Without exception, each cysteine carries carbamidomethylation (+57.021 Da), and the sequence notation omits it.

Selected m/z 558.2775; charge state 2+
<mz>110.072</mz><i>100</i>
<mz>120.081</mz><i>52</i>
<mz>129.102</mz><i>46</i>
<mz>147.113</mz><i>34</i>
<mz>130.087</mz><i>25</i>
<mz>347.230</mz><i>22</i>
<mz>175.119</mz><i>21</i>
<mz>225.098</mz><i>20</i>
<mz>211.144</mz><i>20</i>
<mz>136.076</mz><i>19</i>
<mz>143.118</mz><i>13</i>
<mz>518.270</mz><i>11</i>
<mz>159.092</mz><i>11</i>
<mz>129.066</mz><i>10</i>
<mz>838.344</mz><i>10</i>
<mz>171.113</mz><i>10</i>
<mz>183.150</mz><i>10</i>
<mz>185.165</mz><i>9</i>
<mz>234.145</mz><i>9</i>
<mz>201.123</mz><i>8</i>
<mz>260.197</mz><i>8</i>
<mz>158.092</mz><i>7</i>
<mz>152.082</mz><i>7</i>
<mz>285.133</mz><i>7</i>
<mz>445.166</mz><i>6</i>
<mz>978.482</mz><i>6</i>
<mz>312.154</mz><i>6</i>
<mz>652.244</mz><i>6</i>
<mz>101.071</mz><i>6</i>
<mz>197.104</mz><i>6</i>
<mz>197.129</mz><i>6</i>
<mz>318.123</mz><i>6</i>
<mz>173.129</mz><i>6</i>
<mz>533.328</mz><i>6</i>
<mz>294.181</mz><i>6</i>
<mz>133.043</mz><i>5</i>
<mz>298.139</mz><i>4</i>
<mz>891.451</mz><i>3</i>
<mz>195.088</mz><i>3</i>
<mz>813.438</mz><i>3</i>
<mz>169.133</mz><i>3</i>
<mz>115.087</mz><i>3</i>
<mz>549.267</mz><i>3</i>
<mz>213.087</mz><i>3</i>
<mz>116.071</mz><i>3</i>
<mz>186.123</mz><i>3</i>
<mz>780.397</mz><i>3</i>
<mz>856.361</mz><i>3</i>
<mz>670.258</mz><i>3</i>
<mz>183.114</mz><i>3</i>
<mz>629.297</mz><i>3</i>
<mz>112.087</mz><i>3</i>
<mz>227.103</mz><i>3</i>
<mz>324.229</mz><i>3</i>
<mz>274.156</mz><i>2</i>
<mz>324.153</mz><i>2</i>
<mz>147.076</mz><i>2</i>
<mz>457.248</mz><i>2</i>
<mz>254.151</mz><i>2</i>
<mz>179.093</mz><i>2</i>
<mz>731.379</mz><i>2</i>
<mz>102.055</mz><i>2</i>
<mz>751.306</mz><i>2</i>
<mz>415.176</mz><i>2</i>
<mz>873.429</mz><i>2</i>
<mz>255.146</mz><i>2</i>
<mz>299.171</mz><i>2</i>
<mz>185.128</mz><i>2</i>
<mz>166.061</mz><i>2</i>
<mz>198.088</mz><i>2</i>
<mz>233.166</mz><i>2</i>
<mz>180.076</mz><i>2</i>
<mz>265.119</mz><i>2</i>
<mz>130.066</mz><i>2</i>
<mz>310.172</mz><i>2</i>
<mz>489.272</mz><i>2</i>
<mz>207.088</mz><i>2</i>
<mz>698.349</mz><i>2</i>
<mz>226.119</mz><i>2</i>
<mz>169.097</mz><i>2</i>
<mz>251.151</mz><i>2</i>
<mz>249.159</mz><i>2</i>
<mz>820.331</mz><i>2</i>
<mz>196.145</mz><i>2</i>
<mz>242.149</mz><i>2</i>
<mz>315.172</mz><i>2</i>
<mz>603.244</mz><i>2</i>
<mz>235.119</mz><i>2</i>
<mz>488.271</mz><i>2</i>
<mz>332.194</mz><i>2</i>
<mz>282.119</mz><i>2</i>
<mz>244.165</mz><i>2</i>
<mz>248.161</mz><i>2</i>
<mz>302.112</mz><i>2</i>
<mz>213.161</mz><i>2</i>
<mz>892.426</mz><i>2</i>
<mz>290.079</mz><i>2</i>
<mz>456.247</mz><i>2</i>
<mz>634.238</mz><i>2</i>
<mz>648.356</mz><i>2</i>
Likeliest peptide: HSGWDSVSLK - 99%
Calculated mass: 1114.5407 Da | Backbone bonds with an ion: 9 of 9 | Source protein: Protein DOM34 homolog (NCU09161, Q7S354) | Position in protein: 120-129 | Taxon: Neurospora crassa | Neutral mass: 1114.540 Da | Residues whose order the peaks leave open: none
Fragment annotation:
imm(H): 110.072
y1-H2O: 129.102
y1-NH3: 130.087
y1: 147.113
imm(W): 159.092
a2: 197.104
b2-H2O: 207.088
b2: 225.098
y2: 260.197
b3: 282.119
y3: 347.230
y5: 533.328
p-H2O(2+): 549.267
y6: 648.356
b6-H2O: 652.244
b6: 670.258
b7-H2O: 751.306
b8-H2O: 838.344
b8: 856.361
y8: 891.451
y9: 978.482

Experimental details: The specimen is from Neurospora crassa. Recorded for this sample: strain: FGSC 2489; genotype: wild type; medium: Vogel's salts, pre-grown on 2% sucrose; treatment: D-galacturonic acid + L-rhamnose; dose: 1 mM each; time: 2 minute. Peptides were produced with trypsin as the protease. These spectra were measured on Q Exactive.